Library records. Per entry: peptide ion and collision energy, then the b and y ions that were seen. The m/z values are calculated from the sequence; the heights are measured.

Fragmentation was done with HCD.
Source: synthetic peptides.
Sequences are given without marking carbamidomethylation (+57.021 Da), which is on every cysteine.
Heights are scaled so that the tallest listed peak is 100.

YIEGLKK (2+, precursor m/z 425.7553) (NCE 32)
147.113	9	y1
275.208	22	y2
277.155	17	b2
344.224	4	y6 2+
388.292	4	y3
445.313	29	y4
463.219	2	b4
574.356	100	y5
687.440	34	y6

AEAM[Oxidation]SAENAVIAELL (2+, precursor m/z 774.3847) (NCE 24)
132.102	9	y1
201.087	44	b2
245.186	55	y2
272.124	65	b3
374.229	100	y3
419.159	33	b4
445.266	47	y4
506.192	17	b5
558.350	17	y5
577.229	13	b6
657.418	16	y6
706.271	6	b7
728.455	52	y7
820.314	8	b8
842.498	57	y8
891.351	20	b9
971.541	69	y9
990.420	48	b10
1042.578	33	y10
1103.504	26	b11
1129.610	30	y11
1174.541	10	b12
1303.583	33	b13
1416.667	2	b14

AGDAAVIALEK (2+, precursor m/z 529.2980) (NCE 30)
129.066	26	b2
147.113	8	y1
244.093	100	b3
276.155	15	y2
315.130	39	b4
336.718	1	y6 2+
386.167	28	b5
389.239	18	y3
460.277	35	y4
485.235	12	b6
573.361	71	y5
598.320	3	b7
669.357	2	b8
672.429	91	y6
743.466	90	y7
814.503	32	y8
929.530	20	y9
986.552	16	y10

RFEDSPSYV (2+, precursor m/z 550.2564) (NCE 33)
118.086	20	y1
281.150	31	y2
410.185	2	b7 2+
433.219	4	b3
465.234	4	y4
548.246	41	b4
635.278	55	b5
819.363	100	b7
982.427	29	b8

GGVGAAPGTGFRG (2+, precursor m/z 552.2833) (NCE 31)
214.119	5	b3
271.140	4	b4
342.177	9	b5
346.180	17	y7 2+
381.698	4	y8 2+
413.214	8	b6
436.230	3	y4
537.278	2	y5
594.299	5	y6
691.352	100	y7
762.389	27	y8
833.426	9	y9
890.448	25	y10

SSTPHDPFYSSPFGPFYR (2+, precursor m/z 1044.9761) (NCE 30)
175.119	6	y1
338.182	1	y2
510.231	15	b5
582.303	5	y4
625.258	61	b6
639.325	8	y5
858.894	17	y14 2+
869.379	5	b8
883.446	22	y7
907.420	67	y15 2+
957.944	6	y16 2+
970.478	13	y8
1032.442	6	b9
1057.510	23	y9
1119.474	2	b10
1220.573	12	y10
1367.642	2	y11
1464.695	100	y12
1579.722	22	y13
1716.781	5	y14

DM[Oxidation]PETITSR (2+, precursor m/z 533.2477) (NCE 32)
175.119	3	y1
262.151	2	y2
263.070	26	b2
363.199	6	y3
402.217	45	y7 2+
475.734	1	y8 2+
476.283	6	y4
577.330	22	y5
706.373	9	y6
803.426	100	y7

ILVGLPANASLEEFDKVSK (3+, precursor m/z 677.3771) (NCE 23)
227.175	37	b2
326.244	4	b3
383.265	5	b4
496.349	4	b5
767.891	56	y14 2+
824.433	6	y15 2+
852.944	50	y16 2+
902.478	100	y17 2+
959.020	8	y18 2+

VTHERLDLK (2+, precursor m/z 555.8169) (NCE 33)
147.113	64	y1
201.123	11	b2
260.197	64	y2
338.182	6	b3
426.222	17	b7 2+
455.759	47	y7 2+
482.764	6	b8 2+
506.283	36	y8 2+
623.326	6	b5
644.409	8	y5
773.452	22	y6
851.437	100	b7
910.510	31	y7
964.521	31	b8
1011.558	8	y8

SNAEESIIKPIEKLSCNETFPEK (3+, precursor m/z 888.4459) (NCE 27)
202.082	50	b2
273.119	50	b3
373.208	100	y3
776.933	50	b14 2+
846.419	75	y14 2+
910.467	25	y15 2+
967.009	75	y16 2+
1067.067	75	y18 2+
1111.472	50	y9
1131.588	75	y19 2+
1196.109	50	y20 2+
1224.557	25	y10
1231.628	25	y21 2+

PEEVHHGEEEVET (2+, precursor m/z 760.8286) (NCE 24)
120.066	2	y1
227.103	6	b2
249.108	8	y2
348.177	3	y3
356.145	6	b3
455.214	3	b4
458.201	2	b8 2+
522.723	5	b9 2+
587.244	64	b10 2+
592.273	6	b5
636.778	61	b11 2+
701.299	100	b12 2+
729.331	7	b6
915.396	3	b8
929.385	3	y8
1044.438	3	b9
1066.444	2	y9
1173.481	9	b10
1272.549	11	b11
1294.555	2	y11
1401.592	1	b12